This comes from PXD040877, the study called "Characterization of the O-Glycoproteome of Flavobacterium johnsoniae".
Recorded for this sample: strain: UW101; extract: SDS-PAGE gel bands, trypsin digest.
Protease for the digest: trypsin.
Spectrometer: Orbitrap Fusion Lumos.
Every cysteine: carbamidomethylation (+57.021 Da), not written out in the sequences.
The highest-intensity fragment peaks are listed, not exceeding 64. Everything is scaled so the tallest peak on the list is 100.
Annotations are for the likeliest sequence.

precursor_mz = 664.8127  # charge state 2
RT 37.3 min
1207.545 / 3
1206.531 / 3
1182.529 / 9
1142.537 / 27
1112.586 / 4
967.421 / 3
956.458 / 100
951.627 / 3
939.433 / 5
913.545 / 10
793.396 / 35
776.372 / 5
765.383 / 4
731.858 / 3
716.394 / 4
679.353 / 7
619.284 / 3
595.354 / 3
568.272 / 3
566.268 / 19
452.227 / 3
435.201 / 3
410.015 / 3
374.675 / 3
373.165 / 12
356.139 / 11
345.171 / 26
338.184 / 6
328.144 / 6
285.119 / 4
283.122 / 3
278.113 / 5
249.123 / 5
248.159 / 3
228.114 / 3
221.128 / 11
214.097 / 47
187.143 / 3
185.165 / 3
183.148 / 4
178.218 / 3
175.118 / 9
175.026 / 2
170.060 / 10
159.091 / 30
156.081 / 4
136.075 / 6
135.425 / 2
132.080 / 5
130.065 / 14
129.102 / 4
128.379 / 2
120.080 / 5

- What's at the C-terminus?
  Arginine [R].

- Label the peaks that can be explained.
  175.12	y1
338.18	y2
452.23	y3
566.27	y4
679.35	y5
793.40	y6
956.46	y7
1142.54	y8
373.17	b2
435.20	y3-NH3
776.37	y6-NH3
939.43	y7-NH3
345.17	a2
278.11	internal YN
136.08	imm Y
159.09	imm W

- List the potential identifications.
  WWYNINNYR (prob. 0.99)

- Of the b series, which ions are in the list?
  b2.